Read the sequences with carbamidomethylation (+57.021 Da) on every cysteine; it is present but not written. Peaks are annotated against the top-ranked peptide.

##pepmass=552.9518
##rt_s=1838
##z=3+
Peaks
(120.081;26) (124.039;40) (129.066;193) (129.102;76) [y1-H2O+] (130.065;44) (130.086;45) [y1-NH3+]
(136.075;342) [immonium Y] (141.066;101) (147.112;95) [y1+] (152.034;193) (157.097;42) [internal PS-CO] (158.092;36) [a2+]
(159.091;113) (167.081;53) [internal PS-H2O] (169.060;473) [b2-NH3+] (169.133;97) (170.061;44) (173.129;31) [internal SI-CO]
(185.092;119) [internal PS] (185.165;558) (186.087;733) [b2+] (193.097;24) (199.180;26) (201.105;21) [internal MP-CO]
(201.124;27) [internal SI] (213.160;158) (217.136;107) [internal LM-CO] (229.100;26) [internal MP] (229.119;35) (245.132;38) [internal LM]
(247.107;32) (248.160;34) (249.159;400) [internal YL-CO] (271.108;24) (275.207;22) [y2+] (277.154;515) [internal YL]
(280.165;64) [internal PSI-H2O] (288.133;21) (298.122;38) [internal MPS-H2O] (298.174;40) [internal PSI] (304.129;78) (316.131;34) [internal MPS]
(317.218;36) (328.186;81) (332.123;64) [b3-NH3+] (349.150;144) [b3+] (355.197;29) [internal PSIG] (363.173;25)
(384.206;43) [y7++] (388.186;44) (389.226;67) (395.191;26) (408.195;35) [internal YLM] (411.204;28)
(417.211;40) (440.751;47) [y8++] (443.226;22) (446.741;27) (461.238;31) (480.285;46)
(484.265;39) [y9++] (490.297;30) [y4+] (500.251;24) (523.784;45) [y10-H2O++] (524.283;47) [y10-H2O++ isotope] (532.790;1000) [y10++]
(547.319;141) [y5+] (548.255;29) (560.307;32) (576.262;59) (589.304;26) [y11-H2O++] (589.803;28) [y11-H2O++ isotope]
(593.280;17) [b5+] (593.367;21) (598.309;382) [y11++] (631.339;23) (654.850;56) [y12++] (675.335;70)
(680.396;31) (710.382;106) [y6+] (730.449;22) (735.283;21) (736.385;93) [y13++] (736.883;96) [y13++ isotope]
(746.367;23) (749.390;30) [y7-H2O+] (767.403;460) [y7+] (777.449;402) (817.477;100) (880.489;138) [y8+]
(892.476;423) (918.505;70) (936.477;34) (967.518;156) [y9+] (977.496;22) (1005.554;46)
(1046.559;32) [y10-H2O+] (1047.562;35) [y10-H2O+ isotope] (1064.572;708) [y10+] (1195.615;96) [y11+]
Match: GQYLMPSIGYGTNKK [high, 99%]
Theoretical neutral mass: 1655.8341 Da | Mass error: -0.3 ppm | Matched intensity: 67% | Bonds covered: 12 of 14 | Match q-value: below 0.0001 | Order taken from the database: G1-Q2, T12-N13

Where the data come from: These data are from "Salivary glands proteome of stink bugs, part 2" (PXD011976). Sample from Nezara viridula. Sample conditions: material: salivary glands; sex and stage: mature female; extract: soluble protein extract, trypsin digest. The digestion used trypsin. MS instrument: Q Exactive Plus.